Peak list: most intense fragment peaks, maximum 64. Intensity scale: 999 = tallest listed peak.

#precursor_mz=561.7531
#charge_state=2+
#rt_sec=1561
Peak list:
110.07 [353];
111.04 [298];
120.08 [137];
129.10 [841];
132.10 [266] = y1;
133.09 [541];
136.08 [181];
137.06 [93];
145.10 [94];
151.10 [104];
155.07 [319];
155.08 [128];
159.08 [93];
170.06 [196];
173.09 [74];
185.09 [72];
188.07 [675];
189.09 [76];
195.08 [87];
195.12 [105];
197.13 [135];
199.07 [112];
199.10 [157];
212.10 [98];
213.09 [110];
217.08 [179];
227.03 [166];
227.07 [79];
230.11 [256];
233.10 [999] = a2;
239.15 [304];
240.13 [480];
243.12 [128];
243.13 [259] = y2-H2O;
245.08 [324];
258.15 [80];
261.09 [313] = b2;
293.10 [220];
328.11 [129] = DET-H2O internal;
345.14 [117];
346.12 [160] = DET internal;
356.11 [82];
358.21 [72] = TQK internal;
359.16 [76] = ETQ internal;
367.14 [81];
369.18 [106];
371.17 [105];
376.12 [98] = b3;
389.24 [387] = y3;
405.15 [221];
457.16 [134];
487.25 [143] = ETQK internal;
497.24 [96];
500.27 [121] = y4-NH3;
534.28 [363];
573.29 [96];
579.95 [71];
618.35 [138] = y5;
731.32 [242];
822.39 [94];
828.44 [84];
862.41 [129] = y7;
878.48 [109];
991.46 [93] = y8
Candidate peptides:
- MEDETQKEL (prob. 99%)
Modifications: none
Elemental formula: C45H75N11O20S
Monoisotopic mass: 1121.4911 Da
Intensity explained: 27%
Bond coverage: 6 of 8
Observed mass: 1121.492 Da

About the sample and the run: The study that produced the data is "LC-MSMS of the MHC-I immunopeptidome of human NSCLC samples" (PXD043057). The biological material was derived from Homo sapiens. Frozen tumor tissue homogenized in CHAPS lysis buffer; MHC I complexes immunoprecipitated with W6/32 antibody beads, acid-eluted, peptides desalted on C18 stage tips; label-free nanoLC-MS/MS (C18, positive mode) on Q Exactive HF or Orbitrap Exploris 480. The sample: material: lung tumor tissue; clinical group: non-small cell lung carcinoma; extract: MHC class I immunoprecipitation (W6/32), eluted peptides. There was no protease digestion in this experiment.